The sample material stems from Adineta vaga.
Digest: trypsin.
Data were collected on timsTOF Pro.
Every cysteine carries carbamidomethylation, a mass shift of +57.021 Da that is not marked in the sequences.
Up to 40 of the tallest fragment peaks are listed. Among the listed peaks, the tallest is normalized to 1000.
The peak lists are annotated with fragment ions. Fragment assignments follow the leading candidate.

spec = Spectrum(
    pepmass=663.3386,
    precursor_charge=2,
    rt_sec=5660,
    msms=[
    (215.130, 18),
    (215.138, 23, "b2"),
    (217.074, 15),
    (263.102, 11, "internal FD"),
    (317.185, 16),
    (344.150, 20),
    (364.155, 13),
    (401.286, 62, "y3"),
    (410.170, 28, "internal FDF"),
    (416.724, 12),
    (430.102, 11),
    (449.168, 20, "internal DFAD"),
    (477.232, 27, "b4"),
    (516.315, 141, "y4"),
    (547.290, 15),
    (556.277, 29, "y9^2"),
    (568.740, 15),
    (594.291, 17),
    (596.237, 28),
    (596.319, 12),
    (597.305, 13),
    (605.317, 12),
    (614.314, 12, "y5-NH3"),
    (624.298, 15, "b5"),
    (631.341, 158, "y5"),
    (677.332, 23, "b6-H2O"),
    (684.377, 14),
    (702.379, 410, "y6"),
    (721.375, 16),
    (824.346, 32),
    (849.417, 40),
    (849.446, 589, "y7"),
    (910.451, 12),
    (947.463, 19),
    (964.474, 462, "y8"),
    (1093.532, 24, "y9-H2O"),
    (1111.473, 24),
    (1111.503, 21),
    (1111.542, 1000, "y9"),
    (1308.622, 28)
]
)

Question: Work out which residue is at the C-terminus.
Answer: Residue: arginine (R).

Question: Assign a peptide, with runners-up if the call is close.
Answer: TIFDFADDLLR
How sure: 0.99

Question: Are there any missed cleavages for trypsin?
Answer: There are none.

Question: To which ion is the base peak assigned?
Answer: Peak m/z 1111.542 -> y9: the last 9 residues (FDFADDLLR), charge 1+.

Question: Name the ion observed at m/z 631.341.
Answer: You are looking at y5 at m/z 631.341, which corresponds to the last 5 residues (DDLLR), charge 1+.

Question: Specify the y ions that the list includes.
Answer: y3, y4, y5, y6, y7, y8 and y9.